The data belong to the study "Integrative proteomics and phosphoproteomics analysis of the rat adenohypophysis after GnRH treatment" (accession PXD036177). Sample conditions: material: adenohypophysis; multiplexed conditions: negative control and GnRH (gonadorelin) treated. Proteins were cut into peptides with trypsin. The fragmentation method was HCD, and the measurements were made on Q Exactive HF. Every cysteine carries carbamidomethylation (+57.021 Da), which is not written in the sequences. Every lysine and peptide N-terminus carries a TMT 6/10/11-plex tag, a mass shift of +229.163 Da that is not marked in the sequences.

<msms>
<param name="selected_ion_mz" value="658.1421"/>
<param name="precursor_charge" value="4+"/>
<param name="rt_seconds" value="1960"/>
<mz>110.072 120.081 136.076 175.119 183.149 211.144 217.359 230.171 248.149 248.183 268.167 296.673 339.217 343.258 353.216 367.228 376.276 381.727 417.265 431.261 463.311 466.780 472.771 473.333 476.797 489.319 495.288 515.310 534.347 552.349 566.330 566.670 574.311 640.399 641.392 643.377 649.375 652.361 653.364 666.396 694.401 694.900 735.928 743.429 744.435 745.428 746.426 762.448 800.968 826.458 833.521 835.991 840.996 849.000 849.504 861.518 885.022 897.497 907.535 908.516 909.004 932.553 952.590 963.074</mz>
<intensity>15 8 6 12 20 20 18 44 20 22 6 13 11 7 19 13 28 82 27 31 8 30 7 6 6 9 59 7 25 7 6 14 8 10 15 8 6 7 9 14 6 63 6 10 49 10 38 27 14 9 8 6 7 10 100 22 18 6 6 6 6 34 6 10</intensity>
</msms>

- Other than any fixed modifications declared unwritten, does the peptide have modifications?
  No.

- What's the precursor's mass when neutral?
  Mass (neutral) 2628.539 Da, computed as (m/z − 1.00728) × 4.

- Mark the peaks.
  {"imm(H)": 110.072, "internal PL-CO": 183.149, "internal PL": 211.144, "tag ion": 230.171, "b_2²⁺": 248.149, "internal PLG": 268.167, "b_3²⁺": 296.673, "b_4²⁺": 353.216, "b_1": 367.228, "y_1": 376.276, "b_5²⁺": 381.727, "b_6²⁺": 431.261, "y_2": 463.311, "b_7²⁺": 466.780, "b_2": 495.288, "b_8²⁺": 515.310, "y_3": 534.347, "y_6²⁺": 552.349, "y_12³⁺": 566.670, "internal GNNK": 643.377, "y_4": 649.375, "y_8²⁺": 666.396, "y_9²⁺": 694.900, "y_10-NH3²⁺": 735.928, "y_10²⁺": 744.435, "b_5-NH3": 745.428, "y_5": 746.426, "b_5": 762.448, "y_11²⁺": 800.968, "a_6": 833.521, "y_12-NH3²⁺": 840.996, "y_12²⁺": 849.504, "b_6": 861.518, "y_13²⁺": 885.022, "b_7": 932.553, "y_15²⁺": 963.074}

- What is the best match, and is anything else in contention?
  HQPLGVAPLVGNNKPDASK
Certainty: 99%

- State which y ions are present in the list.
  y1, y2, y3, y4, y5, y6, y8, y9, y10, y11, y12, y13 and y15.

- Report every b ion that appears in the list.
  b1, b2, b3, b4, b5, b6, b7 and b8.